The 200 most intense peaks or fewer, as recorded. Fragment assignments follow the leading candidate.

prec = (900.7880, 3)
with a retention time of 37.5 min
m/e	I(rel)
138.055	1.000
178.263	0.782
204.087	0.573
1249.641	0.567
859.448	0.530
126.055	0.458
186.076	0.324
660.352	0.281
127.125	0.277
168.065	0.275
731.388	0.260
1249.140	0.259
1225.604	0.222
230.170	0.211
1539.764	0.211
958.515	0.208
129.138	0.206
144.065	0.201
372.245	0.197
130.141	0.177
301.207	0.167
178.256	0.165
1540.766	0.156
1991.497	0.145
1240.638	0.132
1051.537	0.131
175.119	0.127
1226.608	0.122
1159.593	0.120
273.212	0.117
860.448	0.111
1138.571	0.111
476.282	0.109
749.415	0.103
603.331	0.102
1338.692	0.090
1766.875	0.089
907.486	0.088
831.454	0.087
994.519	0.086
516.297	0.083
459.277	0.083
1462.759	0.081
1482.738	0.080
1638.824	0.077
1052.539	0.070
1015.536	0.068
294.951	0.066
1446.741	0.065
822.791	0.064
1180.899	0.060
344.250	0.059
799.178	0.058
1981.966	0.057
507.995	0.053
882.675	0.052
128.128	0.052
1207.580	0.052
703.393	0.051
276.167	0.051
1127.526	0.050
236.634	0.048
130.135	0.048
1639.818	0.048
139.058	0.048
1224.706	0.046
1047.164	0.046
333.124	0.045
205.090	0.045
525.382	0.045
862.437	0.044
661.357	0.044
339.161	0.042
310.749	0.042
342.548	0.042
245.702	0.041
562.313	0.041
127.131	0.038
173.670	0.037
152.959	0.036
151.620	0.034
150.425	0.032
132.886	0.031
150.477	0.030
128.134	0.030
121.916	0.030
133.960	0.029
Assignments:
127.125 → reporter ion
127.131 → reporter ion
128.128 → reporter ion
128.134 → reporter ion
129.138 → reporter ion
130.135 → reporter ion
130.141 → reporter ion
138.055 → oxonium HexNAc fragment
139.058 → oxonium HexNAc fragment 13C
144.065 → oxonium HexNAc fragment
168.065 → oxonium HexNAc-2H2O
175.119 → y1
186.076 → oxonium HexNAc-H2O
204.087 → oxonium HexNAc
205.090 → oxonium HexNAc 13C
230.170 → intact tag
273.212 → a1
276.167 → y2
301.207 → b1
344.250 → a2
372.245 → b2
459.277 → b3
476.282 → y4
516.297 → b4
603.331 → b5
660.352 → b6
661.357 → b6 13C
703.393 → a7
731.388 → b7
749.415 → y7
831.454 → a8
859.448 → b8
860.448 → b8 13C
907.486 → y9
958.515 → b9
994.519 → y10
1015.536 → b10
1051.537 → y11
1052.539 → y11 13C
1138.571 → y12
1159.593 → b12
1225.604 → y13
1226.608 → y13 13C
1249.140 → Y0(2+)
1249.641 → Y0(2+) 13C
1338.692 → y14
1446.741 → b15
1482.738 → y16
1539.764 → y17
1540.766 → y17 13C
1638.824 → y18
1639.818 → y18 13C
1766.875 → y19
1981.966 → y22
Sequences that fit: {"[TMT6plex]-AASGSGAQVGGSISSGSSASSVTVTR and O-linked sugar of composition HexNAc1 (+203.079 Da), position not fixed by the fragments": "fairly confident"}
Neutral mass: 2699.342 Da

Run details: Organism: Cricetulus griseus. Sample conditions: tmt channels: CHO-K1-IgG cells, CHL-YN-IgG cells, lung tissue (triplicates); fraction: 23. Proteolytic enzyme: trypsin. The instrument in this experiment was Orbitrap Fusion Lumos; ions were fragmented by HCD.